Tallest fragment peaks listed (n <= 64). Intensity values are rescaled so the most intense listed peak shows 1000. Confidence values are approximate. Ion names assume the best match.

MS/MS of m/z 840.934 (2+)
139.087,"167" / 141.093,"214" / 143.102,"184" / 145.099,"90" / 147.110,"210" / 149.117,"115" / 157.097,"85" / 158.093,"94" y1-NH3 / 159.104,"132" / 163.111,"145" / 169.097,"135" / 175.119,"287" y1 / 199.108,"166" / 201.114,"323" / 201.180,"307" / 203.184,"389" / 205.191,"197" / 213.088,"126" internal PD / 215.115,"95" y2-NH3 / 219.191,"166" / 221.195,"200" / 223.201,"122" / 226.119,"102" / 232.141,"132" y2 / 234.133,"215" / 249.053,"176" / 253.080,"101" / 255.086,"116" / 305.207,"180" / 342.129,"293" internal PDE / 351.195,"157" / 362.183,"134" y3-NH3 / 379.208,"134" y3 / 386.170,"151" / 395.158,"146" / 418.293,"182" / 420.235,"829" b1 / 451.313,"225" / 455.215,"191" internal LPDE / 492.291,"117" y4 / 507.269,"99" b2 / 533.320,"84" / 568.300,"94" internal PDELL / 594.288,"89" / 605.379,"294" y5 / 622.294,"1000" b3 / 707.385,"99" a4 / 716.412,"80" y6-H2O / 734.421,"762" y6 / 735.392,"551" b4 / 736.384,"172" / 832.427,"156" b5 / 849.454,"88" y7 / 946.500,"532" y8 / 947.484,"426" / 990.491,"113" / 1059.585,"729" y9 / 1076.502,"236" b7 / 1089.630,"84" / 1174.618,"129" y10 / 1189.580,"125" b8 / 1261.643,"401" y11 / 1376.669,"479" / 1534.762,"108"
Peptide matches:
1) (itraq8)-DSDLPDELLFGR, probability 0.99
Modified residues: an iTRAQ 8-plex tag on the N-terminus | Theoretical neutral mass: 1679.8673 Da | Share of listed intensity explained: 54% | Bonds covered: 11 of 11

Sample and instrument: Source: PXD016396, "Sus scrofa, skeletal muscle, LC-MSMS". The sample was obtained from Sus scrofa domesticus. Muscle lysed in SDS/urea buffer with PMSF, reduced with TCEP, alkylated with iodoacetamide, trypsin digested, iTRAQ 8-plex labelled, pooled and fractionated; nano-LC-MS/MS on an Orbitrap instrument. Sample conditions: run type: fraction series; strain: Duroc x Landrace x Large White crossbred; material: longissimus dorsi skeletal muscle; multiplexed diets: control (1.31% lysine), lysine deficiency (0.83% lysine), lysine rescue, pooled reference; fraction: 8. Protease used: trypsin. Note that the data were acquired on Orbitrap Fusion with HCD fragmentation.